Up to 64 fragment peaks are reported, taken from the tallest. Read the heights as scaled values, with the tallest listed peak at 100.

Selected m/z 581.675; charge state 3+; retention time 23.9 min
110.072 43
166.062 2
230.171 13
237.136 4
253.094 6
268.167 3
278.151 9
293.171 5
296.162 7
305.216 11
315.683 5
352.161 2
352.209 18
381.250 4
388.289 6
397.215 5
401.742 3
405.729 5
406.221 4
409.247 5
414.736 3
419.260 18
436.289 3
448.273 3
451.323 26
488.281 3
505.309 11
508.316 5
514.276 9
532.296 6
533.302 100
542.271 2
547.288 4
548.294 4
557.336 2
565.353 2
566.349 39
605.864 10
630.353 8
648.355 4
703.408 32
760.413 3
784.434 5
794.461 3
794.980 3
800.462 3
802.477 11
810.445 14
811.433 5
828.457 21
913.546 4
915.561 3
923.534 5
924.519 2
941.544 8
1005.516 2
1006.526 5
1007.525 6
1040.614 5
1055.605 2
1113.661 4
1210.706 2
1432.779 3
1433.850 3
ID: (tmtpro)-NNPPTIVHDK(tmtpro), 99%
Formula: C65[13C]14H129N17[15N]4O22
Calculated mass: 1741.9972 Da
Share of listed intensity explained: 77%
Cleavages seen: 8 of 9
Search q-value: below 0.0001
Source protein: Target of Myb1 membrane trafficking protein (Tom1, O88746)
Position in protein: 107-116
Species: Mus musculus
Stretches of unproven order: P4-T5
Fragment assignments:
110.072 43 imm(H)
166.062 2 none
230.171 13 none
237.136 4 internal VH
253.094 6 internal HD
268.167 3 none
278.151 9 internal PPT-H2O
293.171 5 none
296.162 7 internal PPT
305.216 11 intact tag
315.683 5 none
352.161 2 internal VHD
352.209 18 y(3)^2
381.250 4 none
388.289 6 none
397.215 5 none
401.742 3 y(4)^2
405.729 5 none
406.221 4 none
409.247 5 internal PPTI
414.736 3 none
419.260 18 b(1)
436.289 3 none
448.273 3 none
451.323 26 y(1)
488.281 3 none
505.309 11 a(2)
508.316 5 internal PPTIV
514.276 9 none
532.296 6 none
533.302 100 b(2)
542.271 2 none
547.288 4 none
548.294 4 none
557.336 2 y(7)^2
565.353 2 none
566.349 39 y(2)
605.864 10 y(8)^2
630.353 8 b(3)
648.355 4 none
703.408 32 y(3)
760.413 3 none
784.434 5 none
794.461 3 none
794.980 3 none
800.462 3 a(5)
802.477 11 y(4)
810.445 14 b(5)-H2O
811.433 5 b(5)-NH3
828.457 21 b(5)
913.546 4 a(6)
915.561 3 y(5)
923.534 5 b(6)-H2O
924.519 2 b(6)-NH3
941.544 8 b(6)
1005.516 2 none
1006.526 5 none
1007.525 6 none
1040.614 5 b(7)
1055.605 2 none
1113.661 4 y(7)
1210.706 2 y(8)
1432.779 3 none
1433.850 3 none

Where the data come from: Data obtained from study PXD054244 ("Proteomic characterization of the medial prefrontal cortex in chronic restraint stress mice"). The sample material stems from Mus musculus. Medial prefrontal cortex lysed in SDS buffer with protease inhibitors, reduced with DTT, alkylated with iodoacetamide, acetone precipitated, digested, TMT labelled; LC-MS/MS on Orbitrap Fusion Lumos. Sample details: material: medial prefrontal cortex. Digest: trypsin. Mass spectrometer used: Orbitrap Fusion Lumos.